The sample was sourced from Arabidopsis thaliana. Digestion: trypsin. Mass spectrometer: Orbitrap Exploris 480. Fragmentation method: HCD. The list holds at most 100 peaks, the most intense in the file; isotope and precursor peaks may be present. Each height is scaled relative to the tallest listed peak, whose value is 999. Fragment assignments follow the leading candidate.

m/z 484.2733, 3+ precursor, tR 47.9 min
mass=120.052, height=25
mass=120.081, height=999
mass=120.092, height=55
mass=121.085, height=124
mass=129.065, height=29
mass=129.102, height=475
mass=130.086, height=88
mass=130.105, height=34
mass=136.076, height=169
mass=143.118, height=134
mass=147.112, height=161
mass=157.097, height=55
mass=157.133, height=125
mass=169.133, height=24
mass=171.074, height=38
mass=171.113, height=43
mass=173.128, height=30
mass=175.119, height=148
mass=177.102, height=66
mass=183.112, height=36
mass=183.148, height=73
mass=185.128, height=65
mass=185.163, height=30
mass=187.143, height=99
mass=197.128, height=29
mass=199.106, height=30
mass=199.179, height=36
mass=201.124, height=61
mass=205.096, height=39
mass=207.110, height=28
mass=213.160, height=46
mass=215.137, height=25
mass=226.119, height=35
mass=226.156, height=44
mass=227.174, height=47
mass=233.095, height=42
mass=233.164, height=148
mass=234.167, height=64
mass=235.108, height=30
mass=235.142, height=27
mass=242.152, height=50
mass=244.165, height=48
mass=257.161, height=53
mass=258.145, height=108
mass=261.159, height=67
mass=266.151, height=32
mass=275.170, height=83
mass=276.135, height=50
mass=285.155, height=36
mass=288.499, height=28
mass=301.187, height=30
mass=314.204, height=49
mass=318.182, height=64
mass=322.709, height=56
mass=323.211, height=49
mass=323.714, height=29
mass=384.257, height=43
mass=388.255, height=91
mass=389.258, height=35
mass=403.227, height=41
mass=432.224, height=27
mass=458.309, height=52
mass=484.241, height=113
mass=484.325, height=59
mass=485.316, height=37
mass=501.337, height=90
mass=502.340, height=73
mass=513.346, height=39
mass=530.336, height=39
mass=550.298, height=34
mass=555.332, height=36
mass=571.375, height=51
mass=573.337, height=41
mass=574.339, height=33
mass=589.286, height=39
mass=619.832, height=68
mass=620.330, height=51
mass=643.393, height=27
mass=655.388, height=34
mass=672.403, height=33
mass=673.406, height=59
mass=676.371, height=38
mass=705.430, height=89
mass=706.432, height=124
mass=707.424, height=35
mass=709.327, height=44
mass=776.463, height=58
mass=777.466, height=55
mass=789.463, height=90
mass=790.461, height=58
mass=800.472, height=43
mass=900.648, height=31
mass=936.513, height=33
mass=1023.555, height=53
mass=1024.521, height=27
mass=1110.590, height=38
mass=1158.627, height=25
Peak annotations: y1 147.112, y2 244.165, y4 513.346, y6 789.463, y7 936.513, y8 1023.555, y9 1110.590, b2 185.128, b3 242.152, y1-H2O 129.102, y1-NH3 130.086, y2-H2O 226.156, a2 157.133, F immonium 120.081, F immonium M+1 121.085, y1-H2O M+1 130.105, y6 M+1 790.461
Peptide: LAGVSSFFELRPK
Conf.: 99%
Mods: none; Formula: C68H107N17O18; Theoretical neutral mass: 1449.7980 Da; Matched intensity: 37%; Cleavages seen: 9 of 12
Further peaks fit a co-eluting peptide: FLKPSVAGFLLQK [z=3] - b2 261.159, y2 275.170, y3 388.255, y4 501.337, b5 573.337, b6 672.403, y6 705.430, y7 776.463